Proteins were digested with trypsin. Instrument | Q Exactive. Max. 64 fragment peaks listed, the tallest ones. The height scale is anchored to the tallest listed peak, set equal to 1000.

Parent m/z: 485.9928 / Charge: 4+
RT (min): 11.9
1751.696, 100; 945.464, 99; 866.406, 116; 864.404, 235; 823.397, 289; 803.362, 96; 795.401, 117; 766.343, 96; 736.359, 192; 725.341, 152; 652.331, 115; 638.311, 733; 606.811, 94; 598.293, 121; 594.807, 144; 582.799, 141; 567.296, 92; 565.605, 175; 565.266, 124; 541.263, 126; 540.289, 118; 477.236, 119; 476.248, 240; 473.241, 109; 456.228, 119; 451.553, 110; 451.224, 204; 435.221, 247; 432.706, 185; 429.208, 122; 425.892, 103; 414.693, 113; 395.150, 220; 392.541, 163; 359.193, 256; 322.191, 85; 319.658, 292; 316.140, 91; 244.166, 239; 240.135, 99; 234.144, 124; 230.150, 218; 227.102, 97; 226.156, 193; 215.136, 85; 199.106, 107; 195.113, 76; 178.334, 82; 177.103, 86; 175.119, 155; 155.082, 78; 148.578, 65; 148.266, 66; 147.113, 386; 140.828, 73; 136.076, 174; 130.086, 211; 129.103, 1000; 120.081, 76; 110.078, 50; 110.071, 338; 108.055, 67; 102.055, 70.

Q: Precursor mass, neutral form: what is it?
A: (m/z − 1.00728) × 4 = 1939.942 Da.

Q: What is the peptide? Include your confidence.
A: {"TKEPC(cam)HPKVPEPC(cam)HPK": "confident"}

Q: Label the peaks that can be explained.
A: 102.055: immonium E, 110.071: immonium H, 129.103: y1-H2O, 130.086: y1-NH3, 147.113: y1, 226.156: y2-H2O, 230.150: b2, 244.166: y2, 319.658: y5++, 359.193: b3, 395.150: internal-PC(cam)H, 432.706: y7++, 435.221: b11+++, 638.311: y5, 652.331: b11++, 864.404: y7, 945.464: y8-H2O

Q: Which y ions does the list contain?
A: y1, y2, y5 and y7.

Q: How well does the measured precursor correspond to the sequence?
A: We calculate m/z 485.9922, so the error is +1.2 ppm.